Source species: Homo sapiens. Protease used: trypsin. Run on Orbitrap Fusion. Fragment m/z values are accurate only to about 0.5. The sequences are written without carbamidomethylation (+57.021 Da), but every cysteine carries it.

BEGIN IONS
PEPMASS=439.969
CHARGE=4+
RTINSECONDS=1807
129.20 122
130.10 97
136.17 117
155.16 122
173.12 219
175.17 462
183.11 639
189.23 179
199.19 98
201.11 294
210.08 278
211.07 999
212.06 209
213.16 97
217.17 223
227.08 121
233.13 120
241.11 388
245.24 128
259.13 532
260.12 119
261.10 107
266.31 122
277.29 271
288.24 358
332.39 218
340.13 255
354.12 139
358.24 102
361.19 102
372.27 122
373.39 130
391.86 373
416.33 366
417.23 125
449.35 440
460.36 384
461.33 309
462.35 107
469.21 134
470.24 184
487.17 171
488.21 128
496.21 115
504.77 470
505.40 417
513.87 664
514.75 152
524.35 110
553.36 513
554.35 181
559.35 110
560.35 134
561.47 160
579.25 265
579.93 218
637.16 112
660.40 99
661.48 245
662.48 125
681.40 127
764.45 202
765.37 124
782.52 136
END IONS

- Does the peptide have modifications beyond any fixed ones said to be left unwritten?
  No, there is none to report.

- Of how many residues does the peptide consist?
  14 residues long.

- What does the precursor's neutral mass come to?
  1755.847 Da, i.e. (m/z − 1.00728) × 4.

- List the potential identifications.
  EVEELMEDTQHKLR
Confidence in the match: 99%
Next best: none found

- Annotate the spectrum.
  175.17 y1 +R; 288.24 y2 +L; 416.33 y3 +K; 553.36 y4 +H; 681.40 y5 +Q; 782.52 y6 +T; 391.86 y6^2; 449.35 y7^2 +D; 513.87 y8^2 +E; 579.25 y9^2 +M; 358.24 b3 +EVE; 487.17 b4 +E; 340.13 b3-18; 469.21 b4-18; 201.11 a2; 417.23 y3 13C; 554.35 y4 13C

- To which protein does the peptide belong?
  Dickkopf-related protein 3 (DKK3, Q9UBP4), residues 53 to 66.

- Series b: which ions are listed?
  b3 and b4.

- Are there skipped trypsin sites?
  1 in total, after K12.

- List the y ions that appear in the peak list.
  y1, y2, y3, y4, y5, y6, y7, y8 and y9.